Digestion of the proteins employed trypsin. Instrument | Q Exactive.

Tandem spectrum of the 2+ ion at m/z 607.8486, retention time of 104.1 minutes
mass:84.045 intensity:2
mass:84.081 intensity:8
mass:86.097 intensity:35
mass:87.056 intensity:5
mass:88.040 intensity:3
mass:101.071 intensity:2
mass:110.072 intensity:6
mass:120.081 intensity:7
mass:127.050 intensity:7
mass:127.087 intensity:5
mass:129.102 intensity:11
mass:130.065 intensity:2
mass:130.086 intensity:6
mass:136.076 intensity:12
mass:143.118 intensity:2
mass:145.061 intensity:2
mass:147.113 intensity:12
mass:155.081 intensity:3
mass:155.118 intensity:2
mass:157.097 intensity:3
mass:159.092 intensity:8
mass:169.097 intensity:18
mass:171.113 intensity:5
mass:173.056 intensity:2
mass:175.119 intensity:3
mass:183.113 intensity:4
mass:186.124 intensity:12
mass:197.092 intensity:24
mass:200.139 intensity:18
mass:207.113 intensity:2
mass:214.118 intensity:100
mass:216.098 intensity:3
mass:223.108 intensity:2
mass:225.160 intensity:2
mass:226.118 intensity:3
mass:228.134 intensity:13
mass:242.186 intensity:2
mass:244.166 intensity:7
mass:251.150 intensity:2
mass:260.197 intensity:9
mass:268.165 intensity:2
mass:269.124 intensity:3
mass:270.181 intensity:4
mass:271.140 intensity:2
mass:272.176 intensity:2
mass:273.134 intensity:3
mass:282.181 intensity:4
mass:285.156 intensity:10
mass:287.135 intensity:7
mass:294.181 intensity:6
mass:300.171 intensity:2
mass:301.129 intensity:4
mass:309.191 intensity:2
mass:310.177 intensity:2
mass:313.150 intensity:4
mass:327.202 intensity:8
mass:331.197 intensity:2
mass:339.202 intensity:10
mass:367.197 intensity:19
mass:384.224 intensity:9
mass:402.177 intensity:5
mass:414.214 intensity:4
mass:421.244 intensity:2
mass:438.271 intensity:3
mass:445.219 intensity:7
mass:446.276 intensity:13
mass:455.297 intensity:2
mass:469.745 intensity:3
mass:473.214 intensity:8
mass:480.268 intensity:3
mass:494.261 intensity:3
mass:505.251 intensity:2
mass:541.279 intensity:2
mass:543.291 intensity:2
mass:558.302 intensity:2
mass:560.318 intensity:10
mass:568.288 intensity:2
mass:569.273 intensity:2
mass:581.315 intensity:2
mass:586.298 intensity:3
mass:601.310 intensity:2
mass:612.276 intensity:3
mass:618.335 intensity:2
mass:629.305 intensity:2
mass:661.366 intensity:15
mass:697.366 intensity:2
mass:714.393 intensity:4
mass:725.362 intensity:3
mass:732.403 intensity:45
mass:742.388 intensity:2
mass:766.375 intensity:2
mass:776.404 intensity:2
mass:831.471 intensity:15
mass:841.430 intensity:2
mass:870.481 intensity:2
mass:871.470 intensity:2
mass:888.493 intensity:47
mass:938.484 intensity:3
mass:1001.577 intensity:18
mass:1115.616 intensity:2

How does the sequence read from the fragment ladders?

The 2+ precursor ion, m/z 607.8486, has neutral mass 1213.683 Da.

y ions: C-terminus first, starting mass water plus a proton (19.018):
y1 147.113: +128.095 = K
y2 260.197: +113.084 = L/I
y3 446.276: +186.079 = W
y4 560.318: +114.042 = N
y5 661.366: +101.048 = T
y6 732.403: +71.037 = A
y7 831.471: +99.068 = V
y8 888.493: +57.022 = G
y9 1001.577: +113.084 = L/I
y10 1115.616: +114.039 = N
Difference between MH+ and the last y ion: 99.07 = V

With a proton (1.007) as the starting point, the b ladder from the N-terminus reads:
b2 214.118: +213.111 = maybe G + R, or N + V; order not shown
b3 327.202: +113.084 = L/I
b4 384.224: +57.022 = G

The matched peptide is VNLGVATNWLK, calculated mass 1213.682 Da. Telling L from I takes more than these masses.

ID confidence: high, 99%
Marked peaks: 84.081 = K-NH3 immonium, 86.097 = L/I immonium, 87.056 = N immonium, 129.102 = y1-H2O, 130.086 = y1-NH3, 143.118 = internal LG-CO, 147.113 = y1, 157.097 = internal GV, 159.092 = W immonium, 171.113 = internal LG, 186.124 = a2, 197.092 = b2-NH3, 200.139 = internal NL-CO, 214.118 = b2, 216.098 = internal TN, 228.134 = internal NL, 242.186 = y2-H2O, 260.197 = y2, 269.124 = internal ATN-H2O, 270.181 = internal LGV, 272.176 = internal WL-CO, 273.134 = internal NW-CO, 285.156 = internal NLG, 287.135 = internal ATN, 300.171 = internal WL, 301.129 = internal NW, 309.191 = b3-H2O, 310.177 = b3-NH3, 327.202 = b3, 367.197 = b4-NH3, 384.224 = b4, 402.177 = internal TNW, 414.214 = internal NWL, 446.276 = y3, 473.214 = internal ATNW, 543.291 = y4-NH3, 560.318 = y4, 661.366 = y5, 714.393 = y6-H2O, 732.403 = y6, 831.471 = y7, 870.481 = y8-H2O, 871.470 = y8-NH3, 888.493 = y8, 1001.577 = y9, 1115.616 = y10